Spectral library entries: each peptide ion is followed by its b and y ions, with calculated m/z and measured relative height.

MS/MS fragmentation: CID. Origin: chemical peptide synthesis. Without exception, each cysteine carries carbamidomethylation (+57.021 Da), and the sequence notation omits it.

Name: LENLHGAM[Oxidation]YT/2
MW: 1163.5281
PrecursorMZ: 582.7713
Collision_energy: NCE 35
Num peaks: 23
243.134 18 b2
283.129 33 y2
304.164 5 b5(2+)
332.674 1 b6(2+)
357.177 7 b3
368.193 2 b7(2+)
430.164 10 y3
441.711 21 b8(2+)
461.708 2 y8(2+)
470.261 8 b4
501.201 5 y4
523.242 100 b9(2+)
526.229 11 y9(2+)
558.223 12 y5
607.320 13 b5
664.341 6 b6
695.282 10 y6
735.378 13 b7
808.366 6 y7
882.414 87 b8
922.409 45 y8
1045.477 21 b9
1051.451 4 y9

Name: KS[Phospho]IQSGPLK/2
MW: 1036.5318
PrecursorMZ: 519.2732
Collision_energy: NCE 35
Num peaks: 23
147.113 2 y1
251.155 2 y5(2+)
260.197 3 y2
269.125 1 b4(2+)
296.101 10 b2
312.641 2 b5(2+)
341.152 8 b6(2+)
357.250 11 y3
371.727 1 y7(2+)
389.678 2 b7(2+)
409.185 3 b3
414.271 25 y4
446.220 5 b8(2+)
455.226 6 y8(2+)
501.303 100 y5
537.243 5 b4
624.275 3 b5
629.362 25 y6
681.297 5 b6
742.446 69 y7
778.349 2 b7
891.434 26 b8
909.444 35 y8

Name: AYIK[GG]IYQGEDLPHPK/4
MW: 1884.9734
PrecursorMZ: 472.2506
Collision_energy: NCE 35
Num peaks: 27
235.108 10 b2
236.134 1 y6(3+)
244.166 2 y2
296.184 4 y5(2+)
340.842 2 y9(3+)
348.192 3 b3
352.211 1 b5(2+)
353.698 2 y6(2+)
395.196 12 y10(3+)
418.219 1 y7(2+)
432.891 6 y11(3+)
433.742 6 b6(2+)
446.730 19 y8(2+)
478.277 4 y4
497.771 2 b7(2+)
510.759 14 y9(2+)
513.604 32 y12(3+)
551.298 100 y13(3+)
590.330 4 b4
591.361 8 y5
592.291 18 y10(2+)
605.653 5 y14(3+)
648.833 4 y11(2+)
703.414 4 b5
704.859 3 b11(2+)
706.388 2 y6
753.385 1 b12(2+)

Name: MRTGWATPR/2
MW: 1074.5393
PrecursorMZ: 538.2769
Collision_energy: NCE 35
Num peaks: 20
175.119 39 y1
272.172 36 y2
288.149 39 b2
315.672 8 y5(2+)
316.652 3 b5(2+)
344.182 3 y6(2+)
373.219 22 y3
389.197 53 b3
402.695 6 b7(2+)
444.257 44 y4
446.218 14 b4
451.221 42 b8(2+)
472.757 14 y8(2+)
630.336 19 y5
632.297 17 b5
687.357 53 y6
703.334 28 b6
788.405 100 y7
804.382 64 b7
901.435 28 b8

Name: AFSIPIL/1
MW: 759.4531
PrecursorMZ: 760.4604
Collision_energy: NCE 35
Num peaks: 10
219.113 1 b2
245.186 2 y2
306.145 2 b3
342.239 100 y3
419.229 5 b4
455.323 3 y4
516.282 8 b5
542.355 6 y5
629.366 34 b6
689.423 1 y6

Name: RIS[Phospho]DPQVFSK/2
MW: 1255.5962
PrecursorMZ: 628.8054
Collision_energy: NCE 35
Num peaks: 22
234.145 7 y2
270.192 5 b2
325.139 2 b5(2+)
381.213 13 y3
389.168 1 b6(2+)
437.191 3 b3
438.702 3 b7(2+)
480.282 12 y4
494.213 1 y8(2+)
512.237 3 b8(2+)
550.755 4 y9(2+)
552.218 46 b4
555.753 5 b9(2+)
608.340 10 y5
705.393 100 y6
777.329 5 b6
820.420 12 y7
876.398 14 b7
987.418 4 y8
1023.466 10 b8
1100.502 1 y9
1110.498 2 b9

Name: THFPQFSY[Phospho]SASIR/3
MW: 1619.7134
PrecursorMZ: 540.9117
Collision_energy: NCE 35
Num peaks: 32
175.119 5 y1
188.121 1 y3(2+)
239.114 7 b2
267.156 2 y5(2+)
288.203 7 y2
306.150 11 b5(2+)
375.235 58 y3
379.685 19 b6(2+)
386.182 17 b3
388.671 5 y6(2+)
423.201 49 b7(2+)
432.187 100 y7(2+)
446.272 31 y4
483.235 10 b4
505.721 88 y8(2+)
533.304 59 y5
544.716 3 b8(2+)
569.750 2 y9(2+)
588.232 29 b9(2+)
611.294 52 b5
618.276 17 y10(2+)
623.750 24 b10(2+)
667.266 6 b11(2+)
691.811 9 y11(2+)
723.808 3 b12(2+)
758.362 51 b6
760.340 6 y12(2+)
776.334 43 y6
845.394 7 b7
863.366 27 y7
1010.434 8 y8
1088.424 2 b8